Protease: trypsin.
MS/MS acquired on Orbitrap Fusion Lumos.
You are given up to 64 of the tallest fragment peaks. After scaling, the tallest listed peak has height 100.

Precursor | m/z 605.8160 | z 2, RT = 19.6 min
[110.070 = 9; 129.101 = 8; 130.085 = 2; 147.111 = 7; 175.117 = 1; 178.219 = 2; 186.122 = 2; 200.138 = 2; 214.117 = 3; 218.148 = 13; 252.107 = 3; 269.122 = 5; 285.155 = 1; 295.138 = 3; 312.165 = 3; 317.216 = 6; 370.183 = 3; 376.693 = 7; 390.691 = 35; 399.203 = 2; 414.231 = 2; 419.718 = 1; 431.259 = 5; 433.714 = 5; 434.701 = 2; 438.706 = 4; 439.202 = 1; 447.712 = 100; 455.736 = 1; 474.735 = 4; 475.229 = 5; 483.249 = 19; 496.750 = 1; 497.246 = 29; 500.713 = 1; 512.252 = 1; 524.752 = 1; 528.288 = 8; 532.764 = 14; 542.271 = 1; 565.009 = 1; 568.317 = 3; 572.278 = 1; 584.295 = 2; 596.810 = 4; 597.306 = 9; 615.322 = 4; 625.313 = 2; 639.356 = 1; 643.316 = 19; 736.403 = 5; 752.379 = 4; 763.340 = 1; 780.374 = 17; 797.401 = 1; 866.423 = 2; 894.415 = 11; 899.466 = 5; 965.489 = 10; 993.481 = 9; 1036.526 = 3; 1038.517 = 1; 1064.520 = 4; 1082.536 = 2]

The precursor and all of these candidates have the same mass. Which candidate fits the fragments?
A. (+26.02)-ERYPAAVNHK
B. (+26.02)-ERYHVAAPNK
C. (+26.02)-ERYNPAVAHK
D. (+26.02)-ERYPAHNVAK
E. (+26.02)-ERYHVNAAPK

Choice D ((+26.02)-ERYPAHNVAK). Counting the matched b and y ions gives 12 for A, 8 for B, 8 for C, 21 for D and 8 for E.

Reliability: 85%
Labelled peaks: 110.070 -> imm H, 129.101 -> y1-18, 130.085 -> y1-17, 147.111 -> y1, 186.122 -> int NV-28, 200.138 -> y2-18, 214.117 -> int NV, 218.148 -> y2, 252.107 -> int HN, 285.155 -> int NVA, 295.138 -> b2-17, 312.165 -> b2, 317.216 -> y3, 390.691 -> b6^2, 414.231 -> y4-17, 431.259 -> y4, 438.706 -> b7-18^2, 439.202 -> b7-17^2, 447.712 -> b7^2, 475.229 -> b3, 497.246 -> b8^2, 528.288 -> y9^2, 532.764 -> b9^2, 568.317 -> y5, 572.278 -> b4, 596.810 -> prec-18^2, 597.306 -> prec-17^2, 615.322 -> a5, 639.356 -> y6, 643.316 -> b5, 736.403 -> y7, 752.379 -> a6, 763.340 -> b6-17, 780.374 -> b6, 866.423 -> a7, 894.415 -> b7, 899.466 -> y8, 965.489 -> a8, 993.481 -> b8, 1036.526 -> a9, 1064.520 -> b9